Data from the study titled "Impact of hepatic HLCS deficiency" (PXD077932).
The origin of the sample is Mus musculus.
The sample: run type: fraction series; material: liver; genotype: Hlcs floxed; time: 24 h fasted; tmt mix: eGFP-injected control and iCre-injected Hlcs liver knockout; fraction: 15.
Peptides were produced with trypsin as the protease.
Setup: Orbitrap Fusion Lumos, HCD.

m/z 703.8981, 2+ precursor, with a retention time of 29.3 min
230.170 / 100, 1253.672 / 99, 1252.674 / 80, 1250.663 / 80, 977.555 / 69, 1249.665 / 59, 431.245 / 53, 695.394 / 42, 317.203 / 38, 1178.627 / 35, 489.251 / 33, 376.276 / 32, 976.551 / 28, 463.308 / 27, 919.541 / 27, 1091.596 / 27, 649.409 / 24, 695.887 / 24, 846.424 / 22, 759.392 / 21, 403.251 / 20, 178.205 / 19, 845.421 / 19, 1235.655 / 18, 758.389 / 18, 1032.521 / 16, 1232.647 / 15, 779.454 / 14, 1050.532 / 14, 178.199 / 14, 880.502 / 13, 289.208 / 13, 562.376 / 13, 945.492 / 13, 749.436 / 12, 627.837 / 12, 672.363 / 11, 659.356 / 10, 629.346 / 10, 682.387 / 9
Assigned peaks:
whole tag 230.17
b2 431.25
b1 317.20
y1 376.28
y7 976.55
y2 463.31
y4 649.41
a2 403.25
b6 845.42
b5 758.39
a1 289.21
y3 562.38
b4 629.35
Likeliest peptide: [TMT6plex]-SNPTESVSK[TMT6plex]
Assignment confidence: 0.99
Modified residues: a TMT 6/10/11-plex tag on the N-terminus and a TMT 6/10/11-plex tag on K9 | Chemical formula: C54[13C]8H105N13[15N]2O21 | Bonds covered: 7 of 8 | Source protein: Motile sperm domain-containing protein 2 (Mospd2, Q9CWP6) | Residues: 294-302 | Taxon: Mus musculus | Measured neutral mass: 1405.782 Da | Order not fixed by the main ion series: P3-T4
Probable second peptide in the scan: [TMT6plex]-SGDGLSGTQK[TMT6plex], charge 2, m/z 704.40; its peaks: b3 489.25, b5 659.36, y5 749.44, y7 919.54, b9 1032.52, y9 1091.60